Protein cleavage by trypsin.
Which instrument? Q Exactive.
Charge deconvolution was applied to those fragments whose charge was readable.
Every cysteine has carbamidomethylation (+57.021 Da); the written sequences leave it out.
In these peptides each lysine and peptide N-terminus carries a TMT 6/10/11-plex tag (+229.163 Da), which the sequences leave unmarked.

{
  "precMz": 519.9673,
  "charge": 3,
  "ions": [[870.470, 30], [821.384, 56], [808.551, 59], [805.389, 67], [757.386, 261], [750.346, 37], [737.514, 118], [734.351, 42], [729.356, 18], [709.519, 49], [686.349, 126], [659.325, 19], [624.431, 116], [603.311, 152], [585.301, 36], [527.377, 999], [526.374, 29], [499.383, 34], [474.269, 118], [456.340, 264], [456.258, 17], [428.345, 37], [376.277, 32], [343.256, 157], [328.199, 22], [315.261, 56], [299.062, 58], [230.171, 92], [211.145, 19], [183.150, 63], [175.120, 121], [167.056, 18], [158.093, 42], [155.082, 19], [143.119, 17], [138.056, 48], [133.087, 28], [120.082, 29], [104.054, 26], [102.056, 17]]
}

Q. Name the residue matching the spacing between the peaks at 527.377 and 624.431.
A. The interval measures 97.054 and matches proline (P), residue mass 97.053.

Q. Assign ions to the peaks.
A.
mz,ion
175.120,y1 +R
474.269,y4 +EGL
603.311,y5 +E
750.346,y6 +M(ox)
821.384,y7 +A
343.256,b1 +L
456.340,b2 +I
527.377,b3 +A
624.431,b4 +P
737.514,b5 +I
808.551,b6 +A
158.093,y1-NH3
328.199,y3-NH3
456.258,y4-H2O
585.301,y5-H2O
686.349,y6-CH4SO
757.386,y7-CH4SO
870.470,y8-CH4SO
315.261,a1
428.345,a2
499.383,a3
709.519,a5
183.150,internal PI-CO
211.145,internal PI
102.056,Imm-E
104.054,Imm-M
230.171,tag ion

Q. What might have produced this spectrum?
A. LIAPIAM(ox)EEGLR
Conf.: near certain, 99%
Other contenders: nothing close

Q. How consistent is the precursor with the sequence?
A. Compared with the calculated m/z (519.9672), the error amounts to +0.1 ppm.